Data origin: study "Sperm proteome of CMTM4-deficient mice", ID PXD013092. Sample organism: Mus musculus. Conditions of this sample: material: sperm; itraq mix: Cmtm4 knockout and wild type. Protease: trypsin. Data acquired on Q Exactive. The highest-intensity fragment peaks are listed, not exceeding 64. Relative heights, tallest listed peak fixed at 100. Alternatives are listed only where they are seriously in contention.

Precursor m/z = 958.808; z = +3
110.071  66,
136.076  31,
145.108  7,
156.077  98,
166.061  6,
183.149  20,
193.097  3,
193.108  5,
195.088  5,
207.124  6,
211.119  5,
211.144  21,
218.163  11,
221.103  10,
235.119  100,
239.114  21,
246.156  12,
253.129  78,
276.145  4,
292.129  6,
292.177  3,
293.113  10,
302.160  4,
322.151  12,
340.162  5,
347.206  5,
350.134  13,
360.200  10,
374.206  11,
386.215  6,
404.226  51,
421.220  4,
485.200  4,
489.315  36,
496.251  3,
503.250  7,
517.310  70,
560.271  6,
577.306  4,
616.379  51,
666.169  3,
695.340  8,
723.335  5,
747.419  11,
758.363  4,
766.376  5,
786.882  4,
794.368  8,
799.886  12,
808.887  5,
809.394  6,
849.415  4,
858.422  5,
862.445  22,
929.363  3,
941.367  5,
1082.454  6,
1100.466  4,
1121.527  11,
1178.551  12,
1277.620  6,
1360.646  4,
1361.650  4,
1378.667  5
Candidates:
- [iTRAQ4plex]-TTGIVMDSGDGVTHTVPIYEGYALPH 0.99
PTMs: an iTRAQ 4-plex tag on the N-terminus | Matched intensity: 89% | Backbone bonds with an ion: 16 of 25 | Order taken from the database: S8-D10, P17-L24
Identified fragments: 110.071 = imm. H, 136.076 = imm. Y, 145.108 = tag ion, 156.077 = y1, 183.149 = PI-CO internal, 211.119 = TH-CO internal, 211.144 = PI internal, 218.163 = a1, 221.103 = TH-H2O internal, 235.119 = y2-H2O, 239.114 = TH internal, 246.156 = b1, 253.129 = y2, 292.129 = GYA internal, 293.113 = YE internal, 322.151 = THT-H2O internal, 340.162 = THT internal, 347.206 = b2, 350.134 = YEG internal, 374.206 = PIY internal, 386.215 = b3-H2O, 404.226 = b3, 489.315 = a4, 503.250 = PIYE internal, 517.310 = b4, 560.271 = PIYEG internal, 616.379 = b5, 723.335 = PIYEGY internal, 747.419 = b6, 758.363 = b14(2+), 799.886 = b15-H2O(2+), 808.887 = b15(2+), 809.394 = b15(2+)+i, 849.415 = b16-H2O(2+), 858.422 = b16(2+), 862.445 = b7, 1121.527 = b10, 1178.551 = b11, 1277.620 = b12, 1360.646 = b13-H2O, 1361.650 = b13-H2O+i, 1378.667 = b13